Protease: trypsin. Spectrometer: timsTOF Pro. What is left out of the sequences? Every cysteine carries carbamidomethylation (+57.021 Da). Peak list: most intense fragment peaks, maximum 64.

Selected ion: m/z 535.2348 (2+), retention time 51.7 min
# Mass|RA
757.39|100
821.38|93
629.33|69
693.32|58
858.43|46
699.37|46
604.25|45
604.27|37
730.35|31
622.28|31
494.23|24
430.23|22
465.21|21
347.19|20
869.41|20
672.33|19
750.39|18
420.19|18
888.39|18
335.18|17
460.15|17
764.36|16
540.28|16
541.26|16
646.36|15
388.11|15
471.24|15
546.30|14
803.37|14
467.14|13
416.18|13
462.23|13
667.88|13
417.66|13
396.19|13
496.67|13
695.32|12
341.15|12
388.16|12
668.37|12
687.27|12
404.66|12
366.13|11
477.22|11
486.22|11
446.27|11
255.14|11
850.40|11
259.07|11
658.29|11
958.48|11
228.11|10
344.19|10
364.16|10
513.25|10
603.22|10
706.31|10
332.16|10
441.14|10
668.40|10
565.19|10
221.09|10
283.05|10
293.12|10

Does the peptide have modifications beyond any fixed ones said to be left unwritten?
Yes. Present: oxidation on M1 and oxidation on M7.

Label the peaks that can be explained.
347.19: y3 +EAK; 494.23: y4 +M[+15.9949]; 622.28: y5 +Q; 693.32: y6 +A; 764.36: y7 +A; 821.38: y8 +G; 430.23: y4-CH4SO; 604.27: y5-H2O; 629.33: y6-CH4SO; 757.39: y8-CH4SO; 803.37: y8-H2O; 858.43: y9-CH4SO; 221.09: a2

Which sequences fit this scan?
1) M[+15.9949]TGAAQM[+15.9949]EAK | 99%

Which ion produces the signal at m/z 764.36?
Ion y7 is the peak at m/z 764.36: the last 7 residues (AAQMEAK), charge 1+.

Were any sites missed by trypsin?
No missed sites.

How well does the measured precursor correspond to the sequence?
Referenced to the computed m/z of 535.2363, the error is -2.7 ppm.